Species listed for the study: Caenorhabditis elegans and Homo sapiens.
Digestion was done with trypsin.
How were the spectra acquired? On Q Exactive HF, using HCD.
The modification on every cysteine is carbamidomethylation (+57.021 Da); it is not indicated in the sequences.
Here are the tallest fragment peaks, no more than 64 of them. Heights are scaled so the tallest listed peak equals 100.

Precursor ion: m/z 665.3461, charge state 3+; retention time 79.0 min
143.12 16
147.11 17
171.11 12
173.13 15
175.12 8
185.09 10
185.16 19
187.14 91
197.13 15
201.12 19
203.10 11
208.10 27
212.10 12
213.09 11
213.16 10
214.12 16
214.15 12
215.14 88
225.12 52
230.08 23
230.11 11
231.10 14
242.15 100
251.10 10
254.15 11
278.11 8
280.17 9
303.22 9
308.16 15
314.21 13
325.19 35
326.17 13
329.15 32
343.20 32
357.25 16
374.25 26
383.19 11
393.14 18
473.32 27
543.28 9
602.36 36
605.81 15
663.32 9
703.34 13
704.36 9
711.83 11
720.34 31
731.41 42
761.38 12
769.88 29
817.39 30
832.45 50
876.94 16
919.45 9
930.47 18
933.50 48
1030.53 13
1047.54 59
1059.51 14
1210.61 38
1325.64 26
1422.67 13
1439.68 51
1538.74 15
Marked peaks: 147.11 is y1+ +K; 303.22 is y2+ +R; 374.25 is y3+ +A; 473.32 is y4+ +V; 602.36 is y5+ +E; 731.41 is y6+ +E; 832.45 is y7+ +T; 933.50 is y8+ +T; 1047.54 is y9+ +N; 1210.61 is y10+ +Y; 605.81 is y10++; 1325.64 is y11+ +D; 663.32 is y11++; 1439.68 is y12+ +N; 720.34 is y12++; 1538.74 is y13+ +V; 769.88 is y13++; 876.94 is y15++ +TL; 242.15 is b2+ +LQ; 343.20 is b3+ +T; 711.83 is y12-NH3++; 225.12 is b2-NH3+; 325.19 is b3-H2O+; 326.17 is b3-NH3+; 214.15 is a2+; 143.12 is VA-CO internal; 171.11 is VA internal; 185.09 is TT-H2O internal; 185.16 is LV-CO internal; 187.14 is TL-CO internal; 197.13 is TL-H2O internal; 203.10 is TT internal; 212.10 is QT-H2O internal; 213.09 is TE-H2O internal; 213.16 is LV internal; 214.12 is VN internal; 215.14 is TL internal; 230.08 is ND internal; 230.11 is QT internal; 231.10 is TE internal; 278.11 is YN internal; 314.21 is TLV internal; 329.15 is VND internal; 393.14 is NDY internal
Putative peptide: LQTLVNDYNTTEEVARK
Match confidence: 99%
Next best: -
Modifications: none | Formula: C85H140N24O31 | Mass error: +2.4 ppm | Backbone bonds with an ion: 15 of 16 | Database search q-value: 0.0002 | From protein: Staphylococcal nuclease domain-containing protein 1 (tsn-1, Q19328) | Protein positions: 882-898 | Observed mass: 1993.016 Da | Residues whose order the peaks leave open: L1-Q2